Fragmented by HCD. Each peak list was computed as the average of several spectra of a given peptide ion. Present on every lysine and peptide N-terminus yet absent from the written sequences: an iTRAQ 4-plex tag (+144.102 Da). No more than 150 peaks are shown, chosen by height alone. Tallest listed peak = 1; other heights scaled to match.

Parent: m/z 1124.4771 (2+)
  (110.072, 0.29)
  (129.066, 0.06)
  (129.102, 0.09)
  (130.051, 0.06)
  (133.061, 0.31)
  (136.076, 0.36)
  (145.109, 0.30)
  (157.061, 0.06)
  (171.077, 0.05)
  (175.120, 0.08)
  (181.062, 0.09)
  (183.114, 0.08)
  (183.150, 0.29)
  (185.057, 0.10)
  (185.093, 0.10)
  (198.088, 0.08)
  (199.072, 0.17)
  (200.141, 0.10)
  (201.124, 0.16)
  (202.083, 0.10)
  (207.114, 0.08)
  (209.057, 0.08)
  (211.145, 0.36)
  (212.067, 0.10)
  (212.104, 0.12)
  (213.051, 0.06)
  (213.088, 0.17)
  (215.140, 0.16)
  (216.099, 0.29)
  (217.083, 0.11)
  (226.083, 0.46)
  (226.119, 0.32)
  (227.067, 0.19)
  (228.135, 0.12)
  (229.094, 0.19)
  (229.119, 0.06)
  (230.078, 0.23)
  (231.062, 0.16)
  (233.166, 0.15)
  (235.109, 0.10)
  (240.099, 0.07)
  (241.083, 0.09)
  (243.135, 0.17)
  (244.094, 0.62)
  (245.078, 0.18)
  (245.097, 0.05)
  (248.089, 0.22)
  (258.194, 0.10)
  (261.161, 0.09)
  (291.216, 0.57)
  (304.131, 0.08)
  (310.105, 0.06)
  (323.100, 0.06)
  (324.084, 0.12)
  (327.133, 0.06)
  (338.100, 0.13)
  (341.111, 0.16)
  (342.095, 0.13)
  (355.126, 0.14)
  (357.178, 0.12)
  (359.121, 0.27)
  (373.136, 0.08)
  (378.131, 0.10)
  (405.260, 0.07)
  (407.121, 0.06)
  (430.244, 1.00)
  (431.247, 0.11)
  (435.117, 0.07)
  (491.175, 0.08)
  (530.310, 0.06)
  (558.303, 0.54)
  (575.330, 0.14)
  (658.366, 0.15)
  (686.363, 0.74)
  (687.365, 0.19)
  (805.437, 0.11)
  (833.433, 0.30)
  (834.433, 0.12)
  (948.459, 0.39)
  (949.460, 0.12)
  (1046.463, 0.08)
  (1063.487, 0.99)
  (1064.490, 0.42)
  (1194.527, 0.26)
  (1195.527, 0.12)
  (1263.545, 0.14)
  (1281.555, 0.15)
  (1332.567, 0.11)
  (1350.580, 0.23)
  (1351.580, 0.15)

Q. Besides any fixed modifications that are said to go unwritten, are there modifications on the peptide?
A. No, there is none to report.

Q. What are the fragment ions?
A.
ion	m/z
y1	133.06
whole tag	145.11
y2-H2O	230.08
y2-NH3	231.06
y2	248.09
b1	258.19
int. ENE-H2O	355.13
int. LEN	357.18
y3-H2O	359.12
int. ENE	373.14
int. FDD	378.13
b3	430.24
b3 M+1	431.25
y4	491.18
a4	530.31
b4	558.30
a5	658.37
b5	686.36
b5 M+1	687.37
a6	805.44
b6	833.43
b6 M+1	834.43
b7	948.46
b7 M+1	949.46
b8-NH3	1046.46
b8	1063.49
b8 M+1	1064.49
b9	1194.53
b9 M+1	1195.53
b10-H2O	1263.55
b10	1281.56
b11-H2O	1350.58
b11-H2O M+1	1351.58

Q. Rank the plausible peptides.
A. LGDQQFDDMSSFLENEDN (confidence 99%)